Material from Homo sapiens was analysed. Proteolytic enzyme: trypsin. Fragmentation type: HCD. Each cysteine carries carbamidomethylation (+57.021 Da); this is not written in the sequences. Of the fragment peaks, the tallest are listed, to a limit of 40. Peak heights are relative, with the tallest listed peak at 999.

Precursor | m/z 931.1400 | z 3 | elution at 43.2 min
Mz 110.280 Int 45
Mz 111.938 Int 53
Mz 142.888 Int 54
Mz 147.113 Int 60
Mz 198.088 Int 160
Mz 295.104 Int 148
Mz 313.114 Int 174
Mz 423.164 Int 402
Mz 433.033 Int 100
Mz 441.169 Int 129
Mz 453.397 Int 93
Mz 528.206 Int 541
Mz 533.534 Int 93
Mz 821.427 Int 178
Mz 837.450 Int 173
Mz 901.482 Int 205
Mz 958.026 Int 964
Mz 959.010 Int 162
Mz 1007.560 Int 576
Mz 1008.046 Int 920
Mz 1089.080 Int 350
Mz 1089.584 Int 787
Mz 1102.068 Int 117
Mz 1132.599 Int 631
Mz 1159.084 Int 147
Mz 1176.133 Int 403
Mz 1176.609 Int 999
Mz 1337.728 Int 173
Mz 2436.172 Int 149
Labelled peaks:
ion	m/z
y1 +K	147.113
y14++	837.450
y15++ +Q	901.482
y16++ +L	958.026
y17++ +V	1007.560
y18++ +Y	1089.080
y19++ +S	1132.599
y20++ +S	1176.133
b4	313.114
b5 +Q	441.169
b6 +S	528.206
b4-H2O	295.104
b5-H2O	423.164
a3	198.088
y18++ isotope	1089.584
Top candidate: [Gln->pyro-Glu]-QGGSQSSYVLQTEELVANKQQRETK (90%)
Modified residues: cyclisation to pyroglutamate on the N-terminus; Precursor mass error: +7.1 ppm; Share of listed intensity explained: 63%; Bond coverage: 9 of 24; Protein's organism: Homo sapiens; Neutral mass: 2790.398 Da; Order not shown by the fragments: Q1-S4, T12-T24